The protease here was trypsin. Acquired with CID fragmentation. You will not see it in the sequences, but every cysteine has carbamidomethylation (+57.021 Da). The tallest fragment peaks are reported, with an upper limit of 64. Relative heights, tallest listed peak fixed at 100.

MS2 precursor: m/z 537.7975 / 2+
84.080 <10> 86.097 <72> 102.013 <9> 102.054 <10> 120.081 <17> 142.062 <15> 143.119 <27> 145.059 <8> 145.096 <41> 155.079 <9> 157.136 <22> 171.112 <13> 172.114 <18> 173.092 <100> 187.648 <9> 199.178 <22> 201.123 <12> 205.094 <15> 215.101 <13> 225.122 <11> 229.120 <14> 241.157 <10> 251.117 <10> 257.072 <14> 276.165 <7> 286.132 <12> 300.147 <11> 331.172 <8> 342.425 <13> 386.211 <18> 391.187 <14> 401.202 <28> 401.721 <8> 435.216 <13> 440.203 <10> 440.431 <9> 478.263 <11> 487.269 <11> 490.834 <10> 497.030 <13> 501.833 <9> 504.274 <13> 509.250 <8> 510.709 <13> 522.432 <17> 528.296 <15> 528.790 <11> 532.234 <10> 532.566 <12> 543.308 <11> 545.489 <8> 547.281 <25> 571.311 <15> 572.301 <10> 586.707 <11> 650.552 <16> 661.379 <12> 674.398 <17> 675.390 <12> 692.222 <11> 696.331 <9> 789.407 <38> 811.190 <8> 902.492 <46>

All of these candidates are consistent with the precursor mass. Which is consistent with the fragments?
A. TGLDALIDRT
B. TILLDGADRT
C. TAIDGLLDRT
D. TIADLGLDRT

C
Matched b and y ions per candidate: 6 for A, 4 for B, 10 for C and 8 for D.

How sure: 99%
Explained peaks: 86.097 L/I immonium, 102.054 y(1)-H2O, 143.119 int GL-CO, 145.096 a(2), 155.079 b(2)-H2O, 171.112 int GL, 173.092 b(2), 201.123 int ID-CO, 229.120 int ID, 276.165 y(2), 391.187 y(3), 401.202 b(4), 478.263 b(9)++, 487.269 y(9)++, 504.274 y(4), 528.790 precursor-H2O++, 543.308 a(6), 571.311 b(6), 789.407 y(7), 902.492 y(8)